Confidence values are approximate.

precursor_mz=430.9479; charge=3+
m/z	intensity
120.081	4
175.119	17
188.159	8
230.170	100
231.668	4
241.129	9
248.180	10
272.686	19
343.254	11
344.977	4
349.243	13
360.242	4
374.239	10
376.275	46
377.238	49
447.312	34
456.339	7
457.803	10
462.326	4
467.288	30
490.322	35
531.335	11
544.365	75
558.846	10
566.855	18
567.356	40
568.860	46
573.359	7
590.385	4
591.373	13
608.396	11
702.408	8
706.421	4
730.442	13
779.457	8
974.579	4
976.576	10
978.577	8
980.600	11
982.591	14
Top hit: (+229.16)-FITRPAK(+229.16)
Match confidence: confident, 99%
Modified residues: a TMT 6/10/11-plex tag on the N-terminus and a TMT 6/10/11-plex tag on K7
Chemical formula: C55[13C]8H105N13[15N]2O13
Calculated mass: 1289.8225 Da
Precursor error: -0.5 ppm
Explained intensity: 58%
Backbone bonds with an ion: 6 of 6
Species: Homo sapiens
Stretches of unproven order: none
Fragment assignments: 120.081 [imm(F)], 230.170 [intact tag], 272.686 [y3++], 349.243 [a1+], 374.239 [b4++], 376.275 [y1+], 377.238 [b1+], 447.312 [y2+], 457.803 [y6++], 462.326 [a2+], 490.322 [b2+], 544.365 [y3+], 573.359 [b3-H2O+], 591.373 [b3+], 730.442 [b4-NH3+]

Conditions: The sample was taken from Homo sapiens. Sample details: material: lung tissue; clinical group: never-smoker lung adenocarcinoma without EGFR or ALK alteration; extract: tryptic peptides, high-pH reversed-phase fraction, global proteome; fraction: 4. The proteins were cleaved with trypsin. Fragmentation was carried out by HCD, with Q Exactive as the instrument.